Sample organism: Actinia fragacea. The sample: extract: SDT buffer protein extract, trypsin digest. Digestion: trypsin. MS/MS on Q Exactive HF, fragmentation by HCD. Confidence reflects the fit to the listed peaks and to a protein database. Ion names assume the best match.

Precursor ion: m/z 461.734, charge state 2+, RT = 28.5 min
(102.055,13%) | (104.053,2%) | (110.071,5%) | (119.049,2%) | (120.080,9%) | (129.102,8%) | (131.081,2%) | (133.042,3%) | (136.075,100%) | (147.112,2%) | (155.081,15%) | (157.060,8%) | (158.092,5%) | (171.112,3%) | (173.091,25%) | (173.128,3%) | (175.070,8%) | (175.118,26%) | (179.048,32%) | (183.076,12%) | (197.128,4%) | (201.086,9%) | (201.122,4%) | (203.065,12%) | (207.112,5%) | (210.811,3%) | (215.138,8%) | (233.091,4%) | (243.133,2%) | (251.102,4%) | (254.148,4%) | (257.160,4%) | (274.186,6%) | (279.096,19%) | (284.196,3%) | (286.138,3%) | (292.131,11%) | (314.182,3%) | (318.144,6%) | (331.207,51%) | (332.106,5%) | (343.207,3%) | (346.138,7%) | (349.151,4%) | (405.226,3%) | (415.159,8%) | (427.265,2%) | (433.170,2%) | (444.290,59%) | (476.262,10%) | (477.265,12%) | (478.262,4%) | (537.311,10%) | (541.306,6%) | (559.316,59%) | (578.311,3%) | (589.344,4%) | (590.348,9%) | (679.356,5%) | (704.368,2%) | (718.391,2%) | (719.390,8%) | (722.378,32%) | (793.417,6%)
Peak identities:
| m/z | ion |
|---|---|
| 136.075 | imm. Y |
| 559.316 | y5 |
| 444.290 | y4 |
| 331.207 | y3 |
| 722.378 | y6 |
| 175.118 | y1 |
| 173.091 | a2 |
| 279.096 | int(YD) |
| 102.055 | a1 |
| 183.076 | b2-H2O |
| 201.086 | b2 |
| 346.138 | b3-H2O |
| 274.186 | y2 |
| 793.417 | y7 |
| 541.306 | y5-H2O |
| 158.092 | y1-NH3 |
| 251.102 | int(YD-CO) |
| 257.160 | y2-NH3 |
| 286.138 | int(DLG) |
| 314.182 | y3-NH3 |
| 171.112 | int(LG) |
| 704.368 | y6-H2O |
| 427.265 | y4-NH3 |
Peptide candidates:
- EAYDLGVR: 99%
PTMs: none
Elemental formula: C40H63N11O14
Calculated mass: 921.4556 Da
Matched intensity: 64%
Backbone bonds with an ion: 7 of 7
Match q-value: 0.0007
Measured neutral mass: 921.453 Da